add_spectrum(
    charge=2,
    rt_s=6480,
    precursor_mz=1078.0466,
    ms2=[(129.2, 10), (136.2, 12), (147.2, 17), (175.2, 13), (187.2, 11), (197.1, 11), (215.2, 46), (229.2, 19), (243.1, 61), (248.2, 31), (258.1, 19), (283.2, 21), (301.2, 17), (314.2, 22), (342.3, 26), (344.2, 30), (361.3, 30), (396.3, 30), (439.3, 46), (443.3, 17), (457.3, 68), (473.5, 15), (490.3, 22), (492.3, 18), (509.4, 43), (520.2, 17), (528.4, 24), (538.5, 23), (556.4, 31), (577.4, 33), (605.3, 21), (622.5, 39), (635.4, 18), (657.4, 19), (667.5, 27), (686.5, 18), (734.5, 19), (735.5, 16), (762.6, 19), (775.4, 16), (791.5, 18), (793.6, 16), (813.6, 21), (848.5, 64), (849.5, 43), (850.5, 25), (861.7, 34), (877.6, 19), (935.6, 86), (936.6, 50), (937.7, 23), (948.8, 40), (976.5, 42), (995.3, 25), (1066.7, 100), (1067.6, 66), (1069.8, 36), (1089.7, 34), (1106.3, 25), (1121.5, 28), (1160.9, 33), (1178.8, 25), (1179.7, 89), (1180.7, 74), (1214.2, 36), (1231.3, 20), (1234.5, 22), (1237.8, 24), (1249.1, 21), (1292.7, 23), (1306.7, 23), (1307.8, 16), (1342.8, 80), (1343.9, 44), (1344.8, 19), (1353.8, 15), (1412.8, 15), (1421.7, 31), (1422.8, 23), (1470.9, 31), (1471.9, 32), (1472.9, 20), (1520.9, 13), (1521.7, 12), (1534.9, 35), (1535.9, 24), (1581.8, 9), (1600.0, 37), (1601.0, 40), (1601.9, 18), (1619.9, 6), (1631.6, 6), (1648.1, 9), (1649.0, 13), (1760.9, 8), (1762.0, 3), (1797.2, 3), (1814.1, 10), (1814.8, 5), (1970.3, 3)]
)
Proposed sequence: ELVDVEQYLMSGTLSEITK
Estimated confidence: near certain, 99%
PTMs: none
Chemical formula: C94H155N21O34S
Explained intensity: 55%
Backbone bonds with an ion: 16 of 18
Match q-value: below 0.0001
Observed mass: 2154.079 Da
Residues whose order the peaks leave open: E1-L2, T13-L14
What each peak is: 1066.7 (y10) | 1179.7 (y11) | 935.6 (y9) | 1342.8 (y12) | 1180.7 (y11 isotope) | 457.3 (b4) | 1067.6 (y10 isotope) | 848.5 (y8) | 243.1 (b2) | 936.6 (y9 isotope) | 215.2 (a2) | 439.3 (b4-H2O) | 1343.9 (y12 isotope) | 849.5 (y8 isotope) | 976.5 (b8) | 1601.0 (y14 isotope) | 1600.0 (y14) | 1089.7 (b9) | 577.4 (y5) | 1471.9 (y13 isotope) | 248.2 (y2) | 556.4 (b5) | 1470.9 (y13) | 361.3 (y3) | 667.5 (b6-H2O) | 342.3 (b3) | 528.4 (a5) | 538.5 (b5-H2O) | 314.2 (a3) | 490.3 (y4) | 813.6 (b7) | 657.4 (a6) | 791.5 (y7) | 147.2 (y1) | 1649.0 (b15-NH3) | 136.2 (Y immonium) | 129.2 (y1-H2O) | 1814.1 (y16)

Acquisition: The material is from Arabidopsis thaliana. Experimental condition: material: seedlings; time: 10 days old. Enzyme: trypsin. Spectra were acquired on Orbitrap Fusion. Fragment masses are of low resolution, good to about 0.5 m/z.